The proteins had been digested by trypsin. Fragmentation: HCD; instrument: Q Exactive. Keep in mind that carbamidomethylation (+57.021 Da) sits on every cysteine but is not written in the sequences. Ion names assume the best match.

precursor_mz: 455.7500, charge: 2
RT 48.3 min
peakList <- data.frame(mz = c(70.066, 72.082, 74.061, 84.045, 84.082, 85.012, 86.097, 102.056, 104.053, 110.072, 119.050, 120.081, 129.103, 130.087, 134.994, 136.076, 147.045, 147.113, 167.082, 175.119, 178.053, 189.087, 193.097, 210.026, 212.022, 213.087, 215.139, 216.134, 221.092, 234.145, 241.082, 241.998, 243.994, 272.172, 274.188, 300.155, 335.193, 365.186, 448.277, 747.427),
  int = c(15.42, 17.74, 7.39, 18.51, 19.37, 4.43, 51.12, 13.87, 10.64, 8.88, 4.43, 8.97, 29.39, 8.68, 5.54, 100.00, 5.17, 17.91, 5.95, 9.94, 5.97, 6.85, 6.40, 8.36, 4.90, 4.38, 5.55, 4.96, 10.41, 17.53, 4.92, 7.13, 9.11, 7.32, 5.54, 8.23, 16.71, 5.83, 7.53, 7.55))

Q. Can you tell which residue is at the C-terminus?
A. Lysine, K.

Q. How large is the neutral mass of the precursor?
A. 909.485 Da. Working: subtract the proton mass 1.00728 from the m/z, then multiply by 2.

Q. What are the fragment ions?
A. 74.061 [imm. T] | 84.045 [imm. E-18] | 84.082 [imm. K-17] | 86.097 [imm. L/I] | 102.056 [imm. E] | 129.103 [y1-18] | 130.087 [y1-17] | 136.076 [imm. Y] | 147.113 [y1] | 189.087 [internal TS] | 193.097 [a2] | 215.139 [internal IT] | 216.134 [y2-18] | 221.092 [b2] | 234.145 [y2] | 300.155 [internal GEI] | 335.193 [y3] | 448.277 [y4] | 747.427 [y7]

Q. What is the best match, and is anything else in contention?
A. YGEIITSK
Confidence: very high, 99%

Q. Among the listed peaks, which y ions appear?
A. y1, y2, y3, y4 and y7.

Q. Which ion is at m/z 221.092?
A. Identity of m/z 221.092: b2 - the first 2 residues (YG), charge 1+.

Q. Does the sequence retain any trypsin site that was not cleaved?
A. No site was missed.